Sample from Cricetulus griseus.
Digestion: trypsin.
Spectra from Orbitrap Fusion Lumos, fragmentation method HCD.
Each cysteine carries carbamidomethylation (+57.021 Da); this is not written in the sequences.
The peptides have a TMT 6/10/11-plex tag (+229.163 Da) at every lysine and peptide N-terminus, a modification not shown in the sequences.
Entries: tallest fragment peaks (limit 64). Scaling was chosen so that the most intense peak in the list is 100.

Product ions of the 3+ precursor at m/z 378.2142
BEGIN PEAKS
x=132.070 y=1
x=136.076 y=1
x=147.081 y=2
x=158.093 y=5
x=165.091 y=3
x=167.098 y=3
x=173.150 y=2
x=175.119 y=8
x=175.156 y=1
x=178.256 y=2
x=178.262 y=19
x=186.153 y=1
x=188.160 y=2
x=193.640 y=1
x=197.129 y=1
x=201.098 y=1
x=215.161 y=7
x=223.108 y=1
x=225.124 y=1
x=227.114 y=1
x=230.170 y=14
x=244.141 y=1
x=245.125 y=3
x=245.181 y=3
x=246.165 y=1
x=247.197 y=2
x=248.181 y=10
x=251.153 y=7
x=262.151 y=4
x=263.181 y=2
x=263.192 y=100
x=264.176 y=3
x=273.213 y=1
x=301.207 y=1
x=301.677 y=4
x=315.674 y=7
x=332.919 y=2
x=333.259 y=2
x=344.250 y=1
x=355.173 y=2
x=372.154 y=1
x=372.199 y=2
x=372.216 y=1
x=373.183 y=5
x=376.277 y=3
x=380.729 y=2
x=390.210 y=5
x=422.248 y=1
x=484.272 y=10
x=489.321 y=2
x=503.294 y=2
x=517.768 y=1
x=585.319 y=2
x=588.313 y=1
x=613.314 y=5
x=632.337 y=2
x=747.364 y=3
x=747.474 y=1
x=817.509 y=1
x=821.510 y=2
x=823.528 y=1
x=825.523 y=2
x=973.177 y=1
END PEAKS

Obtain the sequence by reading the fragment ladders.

The precursor ion at m/z 378.2142 carries charge 3+, so its neutral mass is 1131.621 Da.

Start at 19.018 (water plus a proton) and follow the y series from the C-terminus:
y1 175.119: +156.101 = R
y2 262.151: +87.032 = S
y3 390.210: +128.059 = Q
y4 503.294: +113.084 = L/I
y5 632.337: +129.043 = E
y6 747.364: +115.027 = D
From the last y ion to the intact peptide (MH+): 385.26 = R with the terminal +229.16

This spectrum was matched to RDELQSR, which has a computed mass of 1131.620 Da. These steps cannot tell L from I.

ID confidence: confident, 99%
Peaks accounted for:
| m/z | ion |
|---|---|
| 158.09 | y1-NH3+ |
| 175.12 | y1+ |
| 193.64 | b1++ |
| 230.17 | tag ion |
| 244.14 | y2-H2O+ |
| 245.13 | y2-NH3+ |
| 251.15 | b2++ |
| 262.15 | y2+ |
| 315.67 | b3++ |
| 372.20 | y3-H2O+ |
| 372.22 | b4++ |
| 373.18 | y3-NH3+ |
| 390.21 | y3+ |
| 484.27 | b2-NH3+ |
| 503.29 | y4+ |
| 613.31 | b3-NH3+ |
| 632.34 | y5+ |
| 747.36 | y6+ |